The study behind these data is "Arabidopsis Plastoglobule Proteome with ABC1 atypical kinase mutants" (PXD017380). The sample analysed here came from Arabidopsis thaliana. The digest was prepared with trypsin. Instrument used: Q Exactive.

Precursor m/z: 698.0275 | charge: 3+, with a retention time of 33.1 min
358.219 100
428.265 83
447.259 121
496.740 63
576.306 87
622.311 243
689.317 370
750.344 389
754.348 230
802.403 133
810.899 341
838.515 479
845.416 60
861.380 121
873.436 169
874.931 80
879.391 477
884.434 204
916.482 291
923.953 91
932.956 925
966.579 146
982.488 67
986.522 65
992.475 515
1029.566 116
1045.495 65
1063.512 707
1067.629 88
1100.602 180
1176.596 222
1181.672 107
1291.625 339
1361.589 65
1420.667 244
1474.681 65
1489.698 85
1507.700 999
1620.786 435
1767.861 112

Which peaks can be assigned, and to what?
- 1507.700: y13
- 932.956: y16^2+
- 1063.512: y9
- 992.475: y8
- 879.391: y7
- 1620.786: y14
- 750.344: y6
- 689.317: int(PFISED)
- 810.899: y14^2+
- 1291.625: y11
- 916.482: b8
- 1420.667: y12
- 622.311: y16^3+
- 754.348: y13^2+
- 1176.596: y10
- 884.434: y15^2+
- 1100.602: b10
- 861.380: y7-H2O
- 447.259: y4
- 1029.566: b9
- 1767.861: y15
- 923.953: y16-H2O^2+
- 576.306: y5
- 1489.698: y13-H2O
- 982.488: y17^2+
- 1045.495: y9-H2O
- 496.740: y8^2+

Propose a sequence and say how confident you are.
KVPFISEDIALEC(pam)EGKDK
ID confidence: 0.90
Lower-ranked matches: -